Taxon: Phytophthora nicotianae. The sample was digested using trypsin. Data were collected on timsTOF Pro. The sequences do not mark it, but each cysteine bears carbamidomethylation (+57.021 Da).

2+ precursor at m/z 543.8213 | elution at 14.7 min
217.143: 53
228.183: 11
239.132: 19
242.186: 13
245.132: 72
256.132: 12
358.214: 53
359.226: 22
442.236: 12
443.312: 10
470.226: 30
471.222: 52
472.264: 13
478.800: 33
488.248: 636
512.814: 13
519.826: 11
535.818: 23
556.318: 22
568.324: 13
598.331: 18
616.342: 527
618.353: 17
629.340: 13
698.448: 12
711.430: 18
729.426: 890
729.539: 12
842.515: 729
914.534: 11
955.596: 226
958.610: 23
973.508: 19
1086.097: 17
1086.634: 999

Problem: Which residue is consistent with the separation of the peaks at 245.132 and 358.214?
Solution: The gap comes to 113.082. The residue that fits is leucine or isoleucine (L/I), residue mass 113.084.

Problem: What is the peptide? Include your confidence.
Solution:
1) MLILKPSER (prob. 99%)

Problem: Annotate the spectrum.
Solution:
ion	m/z
int LK	242.19
b(2)	245.13
b(3)	358.21
y(4)-NH3	471.22
y(4)	488.25
y(5)-H2O	598.33
y(5)	616.34
y(6)	729.43
y(7)	842.52
y(8)	955.60
p	1086.63

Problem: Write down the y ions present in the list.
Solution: y4, y5, y6, y7 and y8.

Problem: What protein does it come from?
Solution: Protein kinase domain-containing protein (AM588_10006893, A0A0W8CZT6), residues 365 to 373; the same sequence is also encoded elsewhere (other genes: 3).